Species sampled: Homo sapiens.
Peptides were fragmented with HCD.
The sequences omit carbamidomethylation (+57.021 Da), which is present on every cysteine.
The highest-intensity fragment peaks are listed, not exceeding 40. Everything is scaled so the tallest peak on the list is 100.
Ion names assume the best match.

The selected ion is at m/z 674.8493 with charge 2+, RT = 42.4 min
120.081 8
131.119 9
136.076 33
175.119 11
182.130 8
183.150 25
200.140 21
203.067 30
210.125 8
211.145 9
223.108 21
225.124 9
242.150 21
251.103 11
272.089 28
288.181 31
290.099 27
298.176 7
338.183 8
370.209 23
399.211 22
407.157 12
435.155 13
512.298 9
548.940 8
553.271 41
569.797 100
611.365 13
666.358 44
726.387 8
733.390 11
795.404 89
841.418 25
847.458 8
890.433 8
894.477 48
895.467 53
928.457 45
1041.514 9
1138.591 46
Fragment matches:
- y_1 +R, 175.119
- y_3 +HS, 399.211
- y_4 +I, 512.298
- y_5 +V, 611.365
- y_6 +D, 726.387
- y_7 +D, 841.418
- y_8 +S, 928.457
- y_10 +PL, 1138.591
- y_10(2+), 569.797
- int(PLS), 298.176
- int(IHS), 338.183
Interpretation: [-17.0265]-QVPLSDDVIHSR [very strong]
Elemental formula: C58H93N17O20; Mass error: +4.3 ppm; Bond coverage: 8 of 11; Protein: Protein FAM200C (FAM200C, Q8IZ13); Residues: 138-149; Organism: Homo sapiens; Measured neutral mass: 1347.684 Da; Order not fixed by the main ion series: Q1-V2, P3-L4, H10-S11